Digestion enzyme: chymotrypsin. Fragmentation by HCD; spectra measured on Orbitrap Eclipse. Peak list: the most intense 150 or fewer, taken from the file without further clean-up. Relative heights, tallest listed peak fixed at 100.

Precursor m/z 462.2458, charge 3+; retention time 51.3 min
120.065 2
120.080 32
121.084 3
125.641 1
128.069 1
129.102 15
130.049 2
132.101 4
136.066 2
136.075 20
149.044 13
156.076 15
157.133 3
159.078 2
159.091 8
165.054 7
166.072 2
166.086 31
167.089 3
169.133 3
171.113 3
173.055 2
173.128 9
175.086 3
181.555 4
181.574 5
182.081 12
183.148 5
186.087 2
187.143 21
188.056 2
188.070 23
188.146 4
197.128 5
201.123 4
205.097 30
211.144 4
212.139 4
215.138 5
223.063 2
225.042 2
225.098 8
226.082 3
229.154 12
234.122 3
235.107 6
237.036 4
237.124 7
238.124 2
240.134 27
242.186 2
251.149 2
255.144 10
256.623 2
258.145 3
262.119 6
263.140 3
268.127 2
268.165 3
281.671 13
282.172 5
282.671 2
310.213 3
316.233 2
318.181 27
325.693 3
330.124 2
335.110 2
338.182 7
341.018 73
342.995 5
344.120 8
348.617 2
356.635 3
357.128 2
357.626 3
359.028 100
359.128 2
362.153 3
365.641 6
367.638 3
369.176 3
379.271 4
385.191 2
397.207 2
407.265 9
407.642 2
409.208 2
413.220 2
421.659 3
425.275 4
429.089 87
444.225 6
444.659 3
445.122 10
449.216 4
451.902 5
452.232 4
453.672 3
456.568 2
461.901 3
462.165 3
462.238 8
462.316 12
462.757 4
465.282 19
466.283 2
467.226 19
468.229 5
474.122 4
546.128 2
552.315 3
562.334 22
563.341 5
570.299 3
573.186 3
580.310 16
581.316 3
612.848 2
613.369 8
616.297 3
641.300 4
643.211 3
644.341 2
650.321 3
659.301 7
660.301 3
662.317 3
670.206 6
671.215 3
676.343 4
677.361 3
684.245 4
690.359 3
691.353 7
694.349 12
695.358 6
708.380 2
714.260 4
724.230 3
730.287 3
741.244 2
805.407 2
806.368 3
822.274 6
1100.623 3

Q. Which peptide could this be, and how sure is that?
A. HSIELNEPPLVH - 99%

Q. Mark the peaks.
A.
| m/z | ion |
|---|---|
| 562.33 | y5 |
| 465.28 | y4 |
| 467.23 | b4 |
| 580.31 | b5 |
| 156.08 | y1 |
| 281.67 | y5 2+ |
| 694.35 | b6 |
| 255.14 | y2 |
| 225.10 | b2 |
| 338.18 | b3 |
| 695.36 | b6 iso1 |
| 563.34 | y5 iso1 |
| 468.23 | b4 iso1 |
| 282.17 | y5 2+ iso1 |
| 676.34 | b6-H2O |
| 449.22 | b4-H2O |
| 581.32 | b5 iso1 |
| 806.37 | b7-NH3 |
| 552.32 | a5 |
| 456.57 | precursor-NH3 3+ |
| 466.28 | y4 iso1 |

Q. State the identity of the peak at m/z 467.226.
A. m/z 467.226 is identified as b4, representing the first 4 residues (HSIE), charge 1+.